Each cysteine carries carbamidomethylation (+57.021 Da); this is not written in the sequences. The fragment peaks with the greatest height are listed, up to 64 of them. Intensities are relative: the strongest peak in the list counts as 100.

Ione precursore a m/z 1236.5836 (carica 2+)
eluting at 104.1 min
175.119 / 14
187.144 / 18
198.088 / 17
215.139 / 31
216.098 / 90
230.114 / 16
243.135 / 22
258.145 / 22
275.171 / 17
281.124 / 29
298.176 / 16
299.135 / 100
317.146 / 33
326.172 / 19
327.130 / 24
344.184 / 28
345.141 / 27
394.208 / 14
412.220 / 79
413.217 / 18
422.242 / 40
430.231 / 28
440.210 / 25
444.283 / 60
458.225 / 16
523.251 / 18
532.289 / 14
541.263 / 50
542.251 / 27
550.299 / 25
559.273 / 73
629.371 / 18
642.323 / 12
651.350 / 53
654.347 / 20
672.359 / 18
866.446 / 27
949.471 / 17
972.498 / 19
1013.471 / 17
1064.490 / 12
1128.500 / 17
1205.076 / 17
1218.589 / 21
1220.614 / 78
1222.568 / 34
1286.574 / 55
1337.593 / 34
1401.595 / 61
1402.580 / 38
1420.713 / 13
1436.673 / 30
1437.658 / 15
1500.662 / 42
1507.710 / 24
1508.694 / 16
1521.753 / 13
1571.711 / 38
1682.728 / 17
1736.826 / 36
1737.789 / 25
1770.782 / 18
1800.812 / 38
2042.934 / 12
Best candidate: NTTIEITQAVDGTDM[Oxidation]SQTQFQK
Confidence: 99%
Other candidates: n/a
Mods: oxidation on M15 | Molecular formula: C102H166N28O41S | Calculated monoisotopic mass: 2471.1486 Da | Precursor mass error: +1.6 ppm | Backbone bonds with an ion: 16 of 21 | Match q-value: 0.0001 | Taxon: Caenorhabditis elegans | Precursor neutral mass: 2471.153 Da | Order taken from the database: N1-T2, T7-Q8, G12-T13, S16-Q17, Q21-K22
Peak annotations: [(187.144, "internal-TI-CO"), (198.088, "b2-H2O"), (215.139, "internal-TI"), (216.098, "b2"), (230.114, "internal-TQ"), (243.135, "internal-IE"), (258.145, "y2-NH3"), (275.171, "y2"), (299.135, "b3-H2O"), (317.146, "b3"), (326.172, "internal-TIE-H2O"), (344.184, "internal-TIE"), (412.220, "b4-H2O"), (422.242, "y3"), (430.231, "b4"), (532.289, "y4-H2O"), (541.263, "b5-H2O"), (542.251, "b5-NH3"), (550.299, "y4"), (559.273, "b5"), (651.350, "y5"), (654.347, "b6-H2O"), (672.359, "b6"), (866.446, "y7"), (949.471, "y8-CH4SO"), (972.498, "b9"), (1013.471, "y8"), (1128.500, "y9"), (1222.568, "y11-CH4SO"), (1286.574, "y11"), (1337.593, "y12-CH4SO"), (1401.595, "y12"), (1436.673, "y13-CH4SO"), (1500.662, "y13"), (1507.710, "y14-CH4SO"), (1571.711, "y14"), (1682.728, "y15-NH3"), (1800.812, "y16"), (2042.934, "y18")]

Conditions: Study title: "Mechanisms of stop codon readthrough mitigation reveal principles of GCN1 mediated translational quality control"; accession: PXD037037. Organisms in this study: Caenorhabditis elegans and Homo sapiens. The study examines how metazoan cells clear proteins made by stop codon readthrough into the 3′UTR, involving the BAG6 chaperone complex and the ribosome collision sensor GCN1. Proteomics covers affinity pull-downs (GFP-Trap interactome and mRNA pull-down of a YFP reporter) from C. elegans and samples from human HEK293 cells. The proteins were cleaved with trypsin. Instrument and fragmentation method: Q Exactive HF, HCD.